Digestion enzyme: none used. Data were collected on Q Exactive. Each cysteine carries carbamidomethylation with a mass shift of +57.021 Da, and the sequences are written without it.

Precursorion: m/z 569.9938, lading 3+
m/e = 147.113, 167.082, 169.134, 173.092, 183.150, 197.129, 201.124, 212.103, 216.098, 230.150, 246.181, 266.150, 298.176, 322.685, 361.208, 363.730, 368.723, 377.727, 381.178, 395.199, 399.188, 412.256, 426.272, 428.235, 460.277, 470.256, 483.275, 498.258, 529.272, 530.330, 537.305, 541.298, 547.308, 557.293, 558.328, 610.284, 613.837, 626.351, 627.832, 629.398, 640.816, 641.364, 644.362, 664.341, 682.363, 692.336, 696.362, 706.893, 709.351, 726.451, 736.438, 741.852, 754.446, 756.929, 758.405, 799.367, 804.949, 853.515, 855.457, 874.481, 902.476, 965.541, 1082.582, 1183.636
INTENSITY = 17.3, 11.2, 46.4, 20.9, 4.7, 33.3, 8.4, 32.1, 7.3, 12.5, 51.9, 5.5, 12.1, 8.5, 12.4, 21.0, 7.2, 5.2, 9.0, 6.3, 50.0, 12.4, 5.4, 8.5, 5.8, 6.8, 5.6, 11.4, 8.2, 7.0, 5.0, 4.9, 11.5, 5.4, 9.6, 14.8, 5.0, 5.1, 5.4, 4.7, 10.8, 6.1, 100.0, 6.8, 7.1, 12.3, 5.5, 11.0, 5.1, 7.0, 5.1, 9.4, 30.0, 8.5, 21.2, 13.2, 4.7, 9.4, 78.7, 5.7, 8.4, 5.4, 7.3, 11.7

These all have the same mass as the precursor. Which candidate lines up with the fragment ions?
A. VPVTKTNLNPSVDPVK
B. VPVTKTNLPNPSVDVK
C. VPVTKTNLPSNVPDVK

Chosen: B (VPVTKTNLPNPSVDVK).

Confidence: 99%
Interpreted peaks:
147.113 y1
169.134 a2
197.129 b2
201.124 internal VT
212.103 internal PN
216.098 internal TN
230.150 internal TK
246.181 y2
298.176 internal PVT
322.685 y6(2+)
361.208 y3
399.188 internal PSVD
426.272 internal PVTK
428.235 y8(2+)
460.277 y4
498.258 internal PSVDV
547.308 y5
610.284 internal PNPSVD
626.351 y6-H2O
641.364 internal PVTKTN
644.362 y6
706.893 y13(2+)
758.405 y7
804.949 y15(2+)
853.515 b8
855.457 y8
1082.582 y10
1183.636 y11